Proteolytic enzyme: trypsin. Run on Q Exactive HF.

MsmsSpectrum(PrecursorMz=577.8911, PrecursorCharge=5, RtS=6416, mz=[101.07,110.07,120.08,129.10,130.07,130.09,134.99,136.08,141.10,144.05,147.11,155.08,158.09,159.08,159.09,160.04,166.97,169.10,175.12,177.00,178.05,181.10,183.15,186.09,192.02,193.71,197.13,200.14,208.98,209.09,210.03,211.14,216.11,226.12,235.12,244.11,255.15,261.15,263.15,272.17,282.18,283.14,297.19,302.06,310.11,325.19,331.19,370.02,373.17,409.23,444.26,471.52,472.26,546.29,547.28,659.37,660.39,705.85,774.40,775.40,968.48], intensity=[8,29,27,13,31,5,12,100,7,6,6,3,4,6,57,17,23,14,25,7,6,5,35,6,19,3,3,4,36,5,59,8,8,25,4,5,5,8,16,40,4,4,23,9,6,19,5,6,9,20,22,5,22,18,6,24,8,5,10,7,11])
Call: PAGVFYQGWSATPIANGSLGHDIHHPR
ID confidence: strong
Formula: C131H189N39O36
Theoretical neutral mass: 2884.4157 Da
Precursor error: +1.2 ppm
Share of listed intensity explained: 63%
Precursor neutral mass: 2884.419 Da
Residues the ladder does not order: P1-A2, Y6-I14, A15-L19, G20-H21
Fragment assignments:
175.12,y1
272.17,y2
409.23,y3
546.29,y4
659.37,y5
774.40,y6
968.48,y8
705.85,y13^2+
169.10,b2
226.12,b3
325.19,b4
472.26,b5
158.09,y1-NH3
255.15,y2-NH3
141.10,a2
297.19,a4
444.26,a5
159.08,internal SA
183.15,internal PI-CO
186.09,internal QG
211.14,internal PI
216.11,internal GW-CO
235.12,internal HP
244.11,internal GW
310.11,internal GHD
101.07,imm. Q
110.07,imm. H
120.08,imm. F
136.08,imm. Y
159.09,imm. W